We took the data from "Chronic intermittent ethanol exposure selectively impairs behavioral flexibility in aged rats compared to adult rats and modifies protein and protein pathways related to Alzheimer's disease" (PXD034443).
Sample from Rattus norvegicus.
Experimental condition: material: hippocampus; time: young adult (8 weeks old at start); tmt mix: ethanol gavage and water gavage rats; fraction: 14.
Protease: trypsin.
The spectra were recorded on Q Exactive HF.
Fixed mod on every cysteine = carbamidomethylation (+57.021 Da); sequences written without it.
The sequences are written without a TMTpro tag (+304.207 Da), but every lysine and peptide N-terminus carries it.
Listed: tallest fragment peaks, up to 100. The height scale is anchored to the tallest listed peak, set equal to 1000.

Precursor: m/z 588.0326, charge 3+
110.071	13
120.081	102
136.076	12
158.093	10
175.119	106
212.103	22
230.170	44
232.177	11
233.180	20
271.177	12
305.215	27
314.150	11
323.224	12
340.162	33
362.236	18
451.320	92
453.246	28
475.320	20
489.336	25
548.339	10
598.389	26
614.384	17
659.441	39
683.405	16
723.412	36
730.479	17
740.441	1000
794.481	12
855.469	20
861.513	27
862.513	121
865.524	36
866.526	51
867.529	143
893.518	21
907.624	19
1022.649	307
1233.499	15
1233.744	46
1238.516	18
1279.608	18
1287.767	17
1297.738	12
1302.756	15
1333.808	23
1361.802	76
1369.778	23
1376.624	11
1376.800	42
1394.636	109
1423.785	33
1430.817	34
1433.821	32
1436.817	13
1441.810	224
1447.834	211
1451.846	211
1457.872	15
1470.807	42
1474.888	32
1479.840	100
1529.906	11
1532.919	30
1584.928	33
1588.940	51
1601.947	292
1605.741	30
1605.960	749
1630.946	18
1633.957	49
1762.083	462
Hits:
#1 GLKDPNQLIR - 99%
Modified residues: only the fixed ones
Calculated mass: 1761.0758 Da
Precursor error: +0.1 ppm
Bond coverage: 8 of 9
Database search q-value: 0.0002
Neutral mass: 1761.076 Da
Order not fixed by the main ion series: P5-N6
Fragment assignments: 158.093 y(1)-NH3 | 175.119 y(1) | 271.177 y(2)-NH3 | 305.215 tag ion | 340.162 int. PNQ | 362.236 b(1) | 453.246 int. PNQL | 475.320 b(2) | 723.412 y(6)-NH3 | 740.441 y(6) | 855.469 y(7) | 907.624 b(3) | 1022.649 b(4) | 1233.744 b(6) | 1287.767 y(8) | 1333.808 a(7) | 1361.802 b(7) | 1457.872 b(8)-NH3 | 1474.888 b(8) | 1762.083 prec